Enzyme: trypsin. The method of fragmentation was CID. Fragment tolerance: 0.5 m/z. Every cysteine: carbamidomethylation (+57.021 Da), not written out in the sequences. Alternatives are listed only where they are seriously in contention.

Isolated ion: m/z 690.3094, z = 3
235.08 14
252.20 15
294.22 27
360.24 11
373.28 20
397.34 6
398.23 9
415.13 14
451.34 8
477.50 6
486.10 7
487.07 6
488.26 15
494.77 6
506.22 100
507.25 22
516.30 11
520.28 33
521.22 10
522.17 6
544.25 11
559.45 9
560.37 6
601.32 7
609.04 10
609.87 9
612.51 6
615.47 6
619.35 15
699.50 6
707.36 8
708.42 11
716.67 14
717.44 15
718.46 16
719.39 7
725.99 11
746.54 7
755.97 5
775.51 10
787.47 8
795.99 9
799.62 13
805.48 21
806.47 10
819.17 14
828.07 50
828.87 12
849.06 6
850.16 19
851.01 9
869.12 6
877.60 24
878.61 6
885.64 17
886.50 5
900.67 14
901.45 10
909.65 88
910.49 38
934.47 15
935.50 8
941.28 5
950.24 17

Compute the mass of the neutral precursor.
Neutral mass: 2067.906 Da; formula: (m/z − 1.00728) × 3.

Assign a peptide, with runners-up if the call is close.
NHYYEGHSM[Oxidation]ESVVFPTR, probability 99%

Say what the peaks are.
235.08 b2-NH3
252.20 b2
373.28 y3
415.13 b3
451.34 b7++ or b11+++
494.77 b8++
520.28 y4
521.22 y4 iso1
601.32 y5-H2O
619.35 y5
707.36 b5
718.46 y6
719.39 y6 iso1
725.99 b12++
746.54 y13++
775.51 b13++
787.47 y7-H2O
805.48 y7
806.47 y7 iso1
828.07 y14++
849.06 b14++
909.65 y15++
934.47 y8
935.50 y8 iso1

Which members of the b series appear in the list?
b2, b3, b5, b8, b12, b13 and b14.

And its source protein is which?
Purine nucleoside phosphorylase (AZI86_06330, A0A150WQI7, Bdellovibrio bacteriovorus), residues 81 to 97; it is shared, with other genes numbering 2.